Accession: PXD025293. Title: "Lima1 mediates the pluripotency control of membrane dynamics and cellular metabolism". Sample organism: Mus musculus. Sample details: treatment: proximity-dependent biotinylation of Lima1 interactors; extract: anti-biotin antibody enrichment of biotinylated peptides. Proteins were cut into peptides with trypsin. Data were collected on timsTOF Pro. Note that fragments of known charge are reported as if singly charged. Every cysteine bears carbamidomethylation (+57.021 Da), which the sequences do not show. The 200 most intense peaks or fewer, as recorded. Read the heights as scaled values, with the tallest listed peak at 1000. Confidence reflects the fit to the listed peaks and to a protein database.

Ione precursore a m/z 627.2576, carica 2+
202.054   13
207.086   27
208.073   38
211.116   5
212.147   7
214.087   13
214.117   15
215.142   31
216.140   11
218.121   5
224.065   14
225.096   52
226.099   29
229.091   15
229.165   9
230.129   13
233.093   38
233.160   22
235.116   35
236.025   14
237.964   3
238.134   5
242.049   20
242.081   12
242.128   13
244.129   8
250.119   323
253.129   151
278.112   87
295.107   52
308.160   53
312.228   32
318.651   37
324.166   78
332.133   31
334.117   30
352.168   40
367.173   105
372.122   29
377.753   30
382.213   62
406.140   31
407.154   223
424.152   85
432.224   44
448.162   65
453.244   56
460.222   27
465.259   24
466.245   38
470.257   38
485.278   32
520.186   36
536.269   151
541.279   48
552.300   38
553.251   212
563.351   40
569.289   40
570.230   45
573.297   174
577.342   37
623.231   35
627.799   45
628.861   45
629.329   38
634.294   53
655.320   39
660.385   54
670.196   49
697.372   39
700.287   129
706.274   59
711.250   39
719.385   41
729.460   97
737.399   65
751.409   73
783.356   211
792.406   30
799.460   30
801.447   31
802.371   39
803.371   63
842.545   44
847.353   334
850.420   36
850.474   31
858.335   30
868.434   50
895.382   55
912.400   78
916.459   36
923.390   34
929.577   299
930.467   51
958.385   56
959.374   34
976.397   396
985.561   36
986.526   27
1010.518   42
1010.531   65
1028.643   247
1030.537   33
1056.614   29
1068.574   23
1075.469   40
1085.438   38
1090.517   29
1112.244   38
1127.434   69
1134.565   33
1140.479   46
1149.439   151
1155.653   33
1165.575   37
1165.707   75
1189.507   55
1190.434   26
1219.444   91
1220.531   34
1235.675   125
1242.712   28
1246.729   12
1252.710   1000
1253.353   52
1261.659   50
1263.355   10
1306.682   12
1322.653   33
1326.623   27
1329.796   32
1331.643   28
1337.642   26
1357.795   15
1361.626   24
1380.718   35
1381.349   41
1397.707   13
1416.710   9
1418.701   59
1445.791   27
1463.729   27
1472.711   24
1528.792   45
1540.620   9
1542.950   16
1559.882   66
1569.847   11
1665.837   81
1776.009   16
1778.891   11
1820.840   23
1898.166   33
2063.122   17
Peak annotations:
| m/z | ion |
|---|---|
| 253.129 | y2+ |
| 367.173 | y3+ |
| 553.251 | y4+ |
| 700.287 | y5+ |
| 847.353 | y6+ |
| 976.397 | y7+ |
| 570.230 | y8++ |
| 278.112 | b2+ |
| 407.154 | b3+ |
| 235.116 | y2-H2O+ |
| 783.356 | y6-CH4SO+ |
| 912.400 | y7-CH4SO+ |
| 958.385 | y7-H2O+ |
| 959.374 | y7-NH3+ |
| 250.119 | a2+ |
| 406.140 | int(EFM(+15.99)-H2O) |
| 424.152 | int(EFM(+15.99)) |
| 448.162 | int(M(+15.99)WN) |
Ranking: {"NYEFM(+15.99)WNPH": "99%"}
Modifications: oxidation on M5
Chemical formula: C58H72N14O16S
Calculated mass: 1252.4971 Da
Explained intensity: 28%
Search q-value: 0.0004
Source protein: Creatine kinase B-type (Ckb, Q04447)
Species: Mus musculus
Peptide ends: one end was not made by the enzyme
Order taken from the database: P8-H9